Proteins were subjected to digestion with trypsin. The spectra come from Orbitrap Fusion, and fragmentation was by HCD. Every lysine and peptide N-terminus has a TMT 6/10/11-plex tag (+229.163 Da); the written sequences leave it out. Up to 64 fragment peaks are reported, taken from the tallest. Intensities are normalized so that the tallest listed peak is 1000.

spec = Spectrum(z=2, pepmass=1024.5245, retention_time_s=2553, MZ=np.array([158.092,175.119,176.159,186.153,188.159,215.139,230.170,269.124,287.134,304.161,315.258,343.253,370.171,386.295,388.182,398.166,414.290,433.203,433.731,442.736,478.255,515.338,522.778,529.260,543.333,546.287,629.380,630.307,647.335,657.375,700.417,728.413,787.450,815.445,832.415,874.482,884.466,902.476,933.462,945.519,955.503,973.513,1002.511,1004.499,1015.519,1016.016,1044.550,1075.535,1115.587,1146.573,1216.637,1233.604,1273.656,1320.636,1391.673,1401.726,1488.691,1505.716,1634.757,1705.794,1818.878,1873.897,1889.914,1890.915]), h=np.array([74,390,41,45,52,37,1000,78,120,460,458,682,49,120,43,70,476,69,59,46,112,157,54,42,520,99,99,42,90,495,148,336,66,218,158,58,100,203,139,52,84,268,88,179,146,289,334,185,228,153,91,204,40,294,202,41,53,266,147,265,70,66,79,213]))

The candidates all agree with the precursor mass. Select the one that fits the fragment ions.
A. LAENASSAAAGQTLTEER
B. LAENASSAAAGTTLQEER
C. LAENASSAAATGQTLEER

Answer: C (LAENASSAAATGQTLEER).

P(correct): 99%
Identified fragments: {"175.119": "y1", "304.161": "y2", "433.203": "y3", "546.287": "y4", "647.335": "y5", "832.415": "y7", "933.462": "y8", "1004.499": "y9", "1075.535": "y10", "1146.573": "y11", "1233.604": "y12", "1320.636": "y13", "1391.673": "y14", "1505.716": "y15", "1634.757": "y16", "1705.794": "y17", "343.253": "b1", "414.290": "b2", "543.333": "b3", "657.375": "b4", "728.413": "b5", "815.445": "b6", "902.476": "b7", "973.513": "b8", "1044.550": "b9", "1115.587": "b10", "1216.637": "b11", "1273.656": "b12", "1401.726": "b13", "158.092": "y1-NH3", "287.134": "y2-NH3", "529.260": "y4-NH3", "630.307": "y5-NH3", "1488.691": "y15-NH3", "884.466": "b7-H2O", "955.503": "b8-H2O", "315.258": "a1", "386.295": "a2", "515.338": "a3", "629.380": "a4", "700.417": "a5", "787.450": "a6", "874.482": "a7", "945.519": "a8", "1015.519": "precursor-H2O^2", "1016.016": "precursor-NH3^2", "215.139": "internal TL", "388.182": "internal TGQT", "230.170": "cleaved tag"}